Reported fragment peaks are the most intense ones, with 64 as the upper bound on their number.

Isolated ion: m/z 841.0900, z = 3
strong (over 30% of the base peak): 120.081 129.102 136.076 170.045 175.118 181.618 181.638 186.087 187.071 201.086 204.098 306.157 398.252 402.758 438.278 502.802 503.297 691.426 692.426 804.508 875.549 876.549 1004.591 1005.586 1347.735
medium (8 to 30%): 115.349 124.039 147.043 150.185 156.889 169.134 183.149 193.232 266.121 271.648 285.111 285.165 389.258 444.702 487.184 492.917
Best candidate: QRIPPVLAELNDPMEEAETIANA (90%)
Modifications: none; Calculated monoisotopic mass: 2520.2530 Da; Backbone bonds with an ion: 7 of 22; Order not fixed by the main ion series: Q1-R2, P4-V6, L10-A21, N22-A23
Fragment ions: 186.087 is y(2)-H2O; 187.071 is y(2)-NH3; 204.098 is y(2); 285.165 is b(2); 398.252 is b(3); 402.758 is b(7)++; 438.278 is b(8)++; 487.184 is PMEE internal; 502.802 is b(9)++; 691.426 is b(6); 804.508 is b(7); 875.549 is b(8); 1004.591 is b(9)

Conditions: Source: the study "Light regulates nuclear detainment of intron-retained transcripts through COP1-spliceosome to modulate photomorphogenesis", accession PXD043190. The sample was taken from Arabidopsis thaliana. Digestion enzyme: trypsin. For these measurements the instrument was Orbitrap Fusion and fragmentation was done by HCD.